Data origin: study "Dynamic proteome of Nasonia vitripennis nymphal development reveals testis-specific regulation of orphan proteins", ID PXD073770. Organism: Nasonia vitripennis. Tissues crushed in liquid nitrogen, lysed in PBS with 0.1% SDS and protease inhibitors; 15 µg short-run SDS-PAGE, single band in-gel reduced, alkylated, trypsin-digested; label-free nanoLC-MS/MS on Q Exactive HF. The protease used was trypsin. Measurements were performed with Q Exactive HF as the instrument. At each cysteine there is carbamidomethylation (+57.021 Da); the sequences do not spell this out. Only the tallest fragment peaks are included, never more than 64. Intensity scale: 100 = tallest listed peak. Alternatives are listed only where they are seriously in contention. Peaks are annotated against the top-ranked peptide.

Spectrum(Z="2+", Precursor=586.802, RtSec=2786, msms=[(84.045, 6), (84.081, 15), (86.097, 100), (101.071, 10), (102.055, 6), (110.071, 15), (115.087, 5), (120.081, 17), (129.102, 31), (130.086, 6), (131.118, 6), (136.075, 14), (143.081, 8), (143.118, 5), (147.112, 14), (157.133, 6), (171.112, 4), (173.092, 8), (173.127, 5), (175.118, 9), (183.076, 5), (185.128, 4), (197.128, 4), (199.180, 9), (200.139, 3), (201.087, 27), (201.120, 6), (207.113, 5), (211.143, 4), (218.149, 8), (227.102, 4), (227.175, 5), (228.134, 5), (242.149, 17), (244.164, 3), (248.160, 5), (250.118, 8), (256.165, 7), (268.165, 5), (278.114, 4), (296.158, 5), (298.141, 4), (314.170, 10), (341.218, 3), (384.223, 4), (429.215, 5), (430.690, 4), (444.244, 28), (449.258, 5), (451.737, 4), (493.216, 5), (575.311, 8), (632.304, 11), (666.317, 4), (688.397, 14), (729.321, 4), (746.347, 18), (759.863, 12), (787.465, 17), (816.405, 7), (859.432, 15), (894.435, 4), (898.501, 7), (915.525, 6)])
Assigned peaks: 86.097 [imm. L/I], 129.102 [y1-18], 444.244 [y4], 201.087 [b2], 746.347 [y7], 84.081 [imm. K-17], 859.432 [y8], 147.112 [y1], 632.304 [y6], 314.170 [b3], 199.180 [internal-IL-28], 218.149 [y2], 173.092 [a2], 102.055 [a1], 84.045 [imm. E-18], 201.120 [y2-17], 157.133 [internal-AI-28], 130.086 [y1-17], 228.134 [internal-LN], 183.076 [b2-18], 296.158 [b3-18], 227.175 [internal-IL], 185.128 [internal-AI], 729.321 [y7-17], 298.141 [internal-PEA], 227.102 [internal-PE], 341.218 [internal-ILN], 200.139 [y2-18]
Rank 1: EAILNGMPEAK
Certainty: 0.99
Mods: none
Explained intensity: 58%
Bond coverage: 7 of 10
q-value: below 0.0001
Residues whose order the peaks leave open: E1-A2, G6-M7, P8-E9